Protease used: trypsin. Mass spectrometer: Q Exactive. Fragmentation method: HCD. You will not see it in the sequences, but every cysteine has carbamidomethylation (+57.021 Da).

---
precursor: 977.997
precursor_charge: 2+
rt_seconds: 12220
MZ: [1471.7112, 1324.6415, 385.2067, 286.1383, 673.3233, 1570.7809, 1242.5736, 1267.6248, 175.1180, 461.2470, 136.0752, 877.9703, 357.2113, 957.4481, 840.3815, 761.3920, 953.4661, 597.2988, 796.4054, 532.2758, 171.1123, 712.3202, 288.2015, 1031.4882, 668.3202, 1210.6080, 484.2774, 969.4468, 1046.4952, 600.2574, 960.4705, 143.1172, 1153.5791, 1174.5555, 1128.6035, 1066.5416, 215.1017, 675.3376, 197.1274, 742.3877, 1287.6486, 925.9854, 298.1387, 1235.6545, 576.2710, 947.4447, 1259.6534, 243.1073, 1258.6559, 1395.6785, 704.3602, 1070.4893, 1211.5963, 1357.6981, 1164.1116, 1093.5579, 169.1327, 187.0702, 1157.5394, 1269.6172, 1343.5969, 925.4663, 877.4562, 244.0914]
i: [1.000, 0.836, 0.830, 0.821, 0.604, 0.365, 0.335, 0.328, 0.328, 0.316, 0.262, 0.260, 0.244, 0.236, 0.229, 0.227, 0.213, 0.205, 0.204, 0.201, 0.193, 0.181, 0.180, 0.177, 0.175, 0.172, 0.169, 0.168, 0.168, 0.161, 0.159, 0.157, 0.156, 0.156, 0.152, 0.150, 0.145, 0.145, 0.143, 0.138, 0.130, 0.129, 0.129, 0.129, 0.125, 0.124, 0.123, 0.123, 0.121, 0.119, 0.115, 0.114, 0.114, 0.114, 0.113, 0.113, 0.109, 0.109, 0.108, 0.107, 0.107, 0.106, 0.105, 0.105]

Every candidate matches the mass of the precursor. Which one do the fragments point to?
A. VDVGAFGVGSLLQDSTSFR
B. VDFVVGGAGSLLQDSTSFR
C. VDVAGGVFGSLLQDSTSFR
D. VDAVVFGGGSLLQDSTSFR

D, VDAVVFGGGSLLQDSTSFR. Matched b and y fragment ions: 9 for A, 11 for B, 12 for C and 16 for D.

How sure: confident
Annotation: 1471.7112 is y14, 1324.6415 is y13, 385.2067 is b4, 286.1383 is b3, 1570.7809 is y15, 1267.6248 is y12, 175.1180 is y1, 357.2113 is a4, 840.3815 is y7, 953.4661 is y8, 597.2988 is y5, 171.1123 is internal-AV, 712.3202 is y6, 1210.6080 is y11, 484.2774 is b5, 143.1172 is internal-AV-CO, 1153.5791 is y10, 1066.5416 is y9, 215.1017 is b2, 187.0702 is internal-DA, 244.0914 is internal-QD